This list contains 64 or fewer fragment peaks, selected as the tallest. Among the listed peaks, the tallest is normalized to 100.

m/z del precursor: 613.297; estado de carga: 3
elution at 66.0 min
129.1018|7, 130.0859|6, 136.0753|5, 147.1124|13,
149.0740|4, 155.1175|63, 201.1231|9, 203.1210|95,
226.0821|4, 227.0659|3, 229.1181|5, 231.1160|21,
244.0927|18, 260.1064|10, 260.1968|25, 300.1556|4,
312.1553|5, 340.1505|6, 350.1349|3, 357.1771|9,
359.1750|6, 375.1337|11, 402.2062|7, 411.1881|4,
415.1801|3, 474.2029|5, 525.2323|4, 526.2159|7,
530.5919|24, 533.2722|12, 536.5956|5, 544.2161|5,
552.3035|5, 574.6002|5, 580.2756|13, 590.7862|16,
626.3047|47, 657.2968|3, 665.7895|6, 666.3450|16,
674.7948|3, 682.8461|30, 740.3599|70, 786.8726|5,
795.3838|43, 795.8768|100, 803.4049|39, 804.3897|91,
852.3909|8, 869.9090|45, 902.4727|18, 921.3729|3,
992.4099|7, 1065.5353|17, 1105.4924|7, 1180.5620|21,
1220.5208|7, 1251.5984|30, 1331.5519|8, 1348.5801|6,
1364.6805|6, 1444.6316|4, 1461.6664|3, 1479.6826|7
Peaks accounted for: y13-NH3++ 795.88 | a2+ 203.12 | y13++ 804.39 | y12++ 740.36 | y10++ 626.30 | y14++ 869.91 | y13-H2O++ 795.38 | y6+ 803.40 | y10+ 1251.60 | y11++ 682.85 | y2+ 260.20 | b2+ 231.12 | y9+ 1180.56 | internal QD 244.09 | y7+ 902.47 | y8+ 1065.54 | y5+ 666.35 | y9++ 590.79 | y1+ 147.11 | y14+++ 580.28 | y8++ 533.27 | internal MQD 375.13 | internal MQ 260.11 | internal QDI 357.18 | internal DI-CO 201.12 | y1-H2O+ 129.10 | y6++ 402.21 | y11+ 1364.68 | b3+ 359.18 | y1-NH3+ 130.09 | y4+ 552.30 | b4+ 474.20 | imm. Y 136.08 | internal HNYE 544.22 | internal DI 229.12 | y13+++ 536.60 | internal DIA 300.16 | internal DIAD 415.18 | internal ADY 350.13
Sequence: VMQDIADYVHNYEIK 0.99
Modified residues: none; Formula: C82H124N20O26S; Calculated monoisotopic mass: 1836.8716 Da; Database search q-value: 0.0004; Measured neutral mass: 1836.869 Da; Residues the ladder does not order: Y12-E13

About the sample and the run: Species in the dataset: Yarrowia lipolytica and Rhodotorula toruloides. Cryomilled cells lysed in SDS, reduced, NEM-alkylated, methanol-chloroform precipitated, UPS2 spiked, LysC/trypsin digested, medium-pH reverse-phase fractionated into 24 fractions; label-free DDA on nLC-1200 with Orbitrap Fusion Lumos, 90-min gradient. Recorded for this sample: strain: IFO0880; material: cells; method: label-free data-dependent acquisition, Orbitrap Fusion Lumos. The proteins had been digested by trypsin. These are HCD spectra.